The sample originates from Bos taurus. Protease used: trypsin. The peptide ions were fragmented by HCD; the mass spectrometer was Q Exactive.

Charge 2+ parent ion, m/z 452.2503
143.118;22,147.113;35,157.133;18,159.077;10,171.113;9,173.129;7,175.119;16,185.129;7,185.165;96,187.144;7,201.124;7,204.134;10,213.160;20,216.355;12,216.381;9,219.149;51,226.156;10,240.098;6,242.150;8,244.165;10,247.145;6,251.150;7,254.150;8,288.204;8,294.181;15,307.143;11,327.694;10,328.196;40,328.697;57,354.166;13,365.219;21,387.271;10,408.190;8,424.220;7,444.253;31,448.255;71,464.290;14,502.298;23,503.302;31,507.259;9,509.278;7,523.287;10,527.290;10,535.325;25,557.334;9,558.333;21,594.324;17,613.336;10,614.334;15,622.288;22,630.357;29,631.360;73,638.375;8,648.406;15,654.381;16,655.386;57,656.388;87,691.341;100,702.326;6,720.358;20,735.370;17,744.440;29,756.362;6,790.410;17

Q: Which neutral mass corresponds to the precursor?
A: 902.486 Da, found by subtracting 1.00728 from the m/z and multiplying the difference by 2.

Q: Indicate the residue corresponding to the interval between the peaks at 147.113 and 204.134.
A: gap=57.021; residue=glycine (G); residue mass=57.021

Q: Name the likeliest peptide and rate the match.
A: LVGADPFGK
Conf.: 0.99
Also possible: none in contention

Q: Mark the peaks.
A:
ion	m/z
y_1	147.113
a_2	185.165
y_2	204.134
b_2	213.160
y_4	448.255
y_7	691.341
y_8	790.410

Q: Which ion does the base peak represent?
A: You are looking at y_7 at m/z 691.341, which corresponds to the last 7 residues (GADPFGK), charge 1+.

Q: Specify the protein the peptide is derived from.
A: Collagen beta(1-O)galactosyltransferase 2 (COLGALT2, F1N0V8), residues 510 to 518.